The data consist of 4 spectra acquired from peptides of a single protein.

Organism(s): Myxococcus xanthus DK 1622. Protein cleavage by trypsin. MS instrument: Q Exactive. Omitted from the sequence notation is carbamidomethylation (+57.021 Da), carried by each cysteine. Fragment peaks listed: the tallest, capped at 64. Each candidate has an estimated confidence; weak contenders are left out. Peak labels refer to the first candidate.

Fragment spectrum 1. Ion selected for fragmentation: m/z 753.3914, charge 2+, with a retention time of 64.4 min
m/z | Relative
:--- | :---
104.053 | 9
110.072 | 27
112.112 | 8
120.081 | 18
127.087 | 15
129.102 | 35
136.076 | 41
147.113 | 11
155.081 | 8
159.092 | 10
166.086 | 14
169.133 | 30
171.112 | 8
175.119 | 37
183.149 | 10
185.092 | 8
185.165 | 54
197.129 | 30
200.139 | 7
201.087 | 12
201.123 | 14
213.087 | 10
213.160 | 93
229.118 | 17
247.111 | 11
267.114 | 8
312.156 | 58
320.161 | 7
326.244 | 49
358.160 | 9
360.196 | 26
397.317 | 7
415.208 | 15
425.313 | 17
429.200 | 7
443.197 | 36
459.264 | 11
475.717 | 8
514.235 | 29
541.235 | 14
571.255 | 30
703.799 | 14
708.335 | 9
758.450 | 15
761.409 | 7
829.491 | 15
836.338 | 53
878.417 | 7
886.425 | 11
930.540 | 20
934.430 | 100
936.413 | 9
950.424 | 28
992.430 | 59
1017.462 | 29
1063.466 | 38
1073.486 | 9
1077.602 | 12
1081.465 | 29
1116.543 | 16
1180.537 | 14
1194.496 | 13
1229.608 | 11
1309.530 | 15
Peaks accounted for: y1 = 175.119; y6 = 708.335; y8 = 934.430; y9 = 1081.465; y9++ = 541.235; y10 = 1180.537; b2 = 213.160; b3 = 326.244; b4 = 425.313; y9-CH4SO = 1017.462; y10-CH4SO = 1116.543; a2 = 185.165; a4 = 397.317; LVM(ox) internal = 360.196; VLVM(ox) internal = 459.264; immonium M = 104.053
First choice: LVLVM(ox)PESMSVER
Confidence in the match: fairly high
Not ruled out: none

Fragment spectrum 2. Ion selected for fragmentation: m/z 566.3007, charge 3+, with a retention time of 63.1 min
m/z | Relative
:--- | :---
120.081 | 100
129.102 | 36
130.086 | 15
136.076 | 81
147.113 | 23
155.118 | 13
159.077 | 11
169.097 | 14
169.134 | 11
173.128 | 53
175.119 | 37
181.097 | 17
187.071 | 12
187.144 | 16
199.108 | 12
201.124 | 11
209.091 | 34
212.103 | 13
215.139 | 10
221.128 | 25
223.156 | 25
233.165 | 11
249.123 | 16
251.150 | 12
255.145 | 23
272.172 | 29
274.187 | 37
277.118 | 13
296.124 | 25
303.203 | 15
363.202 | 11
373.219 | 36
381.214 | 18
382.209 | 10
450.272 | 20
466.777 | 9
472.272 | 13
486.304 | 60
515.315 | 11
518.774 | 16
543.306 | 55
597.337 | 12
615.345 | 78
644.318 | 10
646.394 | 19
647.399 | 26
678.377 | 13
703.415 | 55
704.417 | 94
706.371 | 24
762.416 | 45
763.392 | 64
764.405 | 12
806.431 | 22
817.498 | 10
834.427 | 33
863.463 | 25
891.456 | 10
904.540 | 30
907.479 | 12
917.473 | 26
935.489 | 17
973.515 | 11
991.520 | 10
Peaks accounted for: y1 = 175.119; y2 = 272.172; y3 = 373.219; y4 = 486.304; y5 = 615.345; y6 = 762.416; y7 = 863.463; y9 = 991.520; b4 = 472.272; b5 = 543.306; b6 = 706.371; b7 = 763.392; b8 = 834.427; y2-NH3 = 255.145; y5-H2O = 597.337; y9-H2O = 973.515; b9-H2O = 917.473; a5 = 515.315; a6 = 678.377; a8 = 806.431; TP-H2O internal = 181.097; LT-CO internal = 187.144; TP internal = 199.108; LT internal = 215.139; TF-CO internal = 221.128; TF internal = 249.123; FE internal = 277.118; immonium F = 120.081; immonium Y = 136.076
First choice: RLMAAYGATFELTPR
Confidence in the match: high
Not ruled out: none

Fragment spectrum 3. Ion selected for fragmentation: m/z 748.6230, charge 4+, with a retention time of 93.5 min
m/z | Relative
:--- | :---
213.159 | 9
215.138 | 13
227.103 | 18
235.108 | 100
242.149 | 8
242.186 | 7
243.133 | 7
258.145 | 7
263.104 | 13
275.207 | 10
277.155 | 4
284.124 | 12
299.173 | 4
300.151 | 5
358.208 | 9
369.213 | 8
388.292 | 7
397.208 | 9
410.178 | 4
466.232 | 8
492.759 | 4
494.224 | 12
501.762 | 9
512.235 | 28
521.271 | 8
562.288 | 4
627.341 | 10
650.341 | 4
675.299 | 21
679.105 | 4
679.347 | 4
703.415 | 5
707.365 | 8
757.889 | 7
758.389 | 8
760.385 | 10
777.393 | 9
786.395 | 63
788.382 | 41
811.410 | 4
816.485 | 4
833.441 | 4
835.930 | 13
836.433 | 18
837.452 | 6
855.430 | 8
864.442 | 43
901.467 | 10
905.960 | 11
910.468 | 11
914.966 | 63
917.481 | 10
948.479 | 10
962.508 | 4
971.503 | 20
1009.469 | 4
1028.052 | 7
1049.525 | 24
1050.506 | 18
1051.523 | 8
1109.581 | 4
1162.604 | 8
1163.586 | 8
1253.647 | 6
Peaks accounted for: y2 = 275.207; y3 = 388.292; y8 = 948.479; y9 = 1049.525; y10 = 1162.604; y11++ = 650.341; y13++ = 707.365; y14++ = 757.889; y15++ = 786.395; y16++ = 835.930; y17++ = 864.442; y18++ = 914.966; y19++ = 971.503; y20++ = 1028.052; y21++ = 1109.581; y26+++ = 910.468; b2 = 263.104; y8-NH3++ = 466.232; y15-H2O++ = 777.393; y17-H2O++ = 855.430; y18-H2O++ = 905.960; y19-H2O++ = 962.508; a2 = 235.108; IT internal = 215.138; PE internal = 227.103; LK internal = 242.186; EL internal = 243.133; TGV internal = 258.145; YL internal = 277.155; PEG internal = 284.124; PEGL internal = 397.208; PEGLD internal = 512.235; PEGLDY internal = 675.299; y14++ iso1 = 758.389; y16++ iso1 = 836.433
First choice: DFPEGLDYLITGVGTGGHITACAEELKK
Confidence in the match: high
Not ruled out: none

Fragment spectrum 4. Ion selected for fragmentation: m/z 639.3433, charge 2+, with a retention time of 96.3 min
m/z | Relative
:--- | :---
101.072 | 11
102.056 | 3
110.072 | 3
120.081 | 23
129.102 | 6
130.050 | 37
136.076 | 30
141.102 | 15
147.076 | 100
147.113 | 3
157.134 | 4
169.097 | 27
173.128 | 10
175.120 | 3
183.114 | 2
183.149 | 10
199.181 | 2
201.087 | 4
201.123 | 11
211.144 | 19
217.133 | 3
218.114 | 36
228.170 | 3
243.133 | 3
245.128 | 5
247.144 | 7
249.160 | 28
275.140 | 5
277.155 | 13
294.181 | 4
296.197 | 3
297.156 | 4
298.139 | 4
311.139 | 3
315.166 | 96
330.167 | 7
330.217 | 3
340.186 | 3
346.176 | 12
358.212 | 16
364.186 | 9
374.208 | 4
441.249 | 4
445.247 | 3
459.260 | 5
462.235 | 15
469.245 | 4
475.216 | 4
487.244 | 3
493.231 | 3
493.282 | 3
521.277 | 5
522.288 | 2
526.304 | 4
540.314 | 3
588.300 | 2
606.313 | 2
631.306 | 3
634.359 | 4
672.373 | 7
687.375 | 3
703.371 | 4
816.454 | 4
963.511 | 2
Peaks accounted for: y1 = 147.076; y2 = 218.114; y3 = 315.166; y4 = 462.235; y6 = 672.373; b2 = 277.155; b3 = 364.186; b5 = 606.313; b6 = 703.371; b7 = 816.454; b8 = 963.511; y1-NH3 = 130.050; y2-NH3 = 201.087; y3-H2O = 297.156; y3-NH3 = 298.139; b3-H2O = 346.176; b4-H2O = 459.260; b5-H2O = 588.300; a2 = 249.160; PA-CO internal = 141.102; PA internal = 169.097; LS-CO internal = 173.128; LS-H2O internal = 183.114; PL-CO internal = 183.149; LS internal = 201.123; PL internal = 211.144; FP-CO internal = 217.133; IE internal = 243.133; FP internal = 245.128; SIE internal = 330.167; IEP internal = 340.186; PLF internal = 358.212; PLFPA internal = 526.304; immonium Q = 101.072; immonium E = 102.056; immonium F = 120.081; immonium Y = 136.076
First choice: YLSIEPLFPAQ
Confidence in the match: high
Not ruled out: none

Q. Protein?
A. Cysteine synthase (cysK, Q1DC00).

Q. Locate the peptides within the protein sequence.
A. LVLVMPESMSVER (88-100), RLMAAYGATFELTPR (102-116), DFPEGLDYLITGVGTGGHITACAEELKK (163-190), YLSIEPLFPAQ (296-306).

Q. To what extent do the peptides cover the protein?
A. 67/306 residues (22%).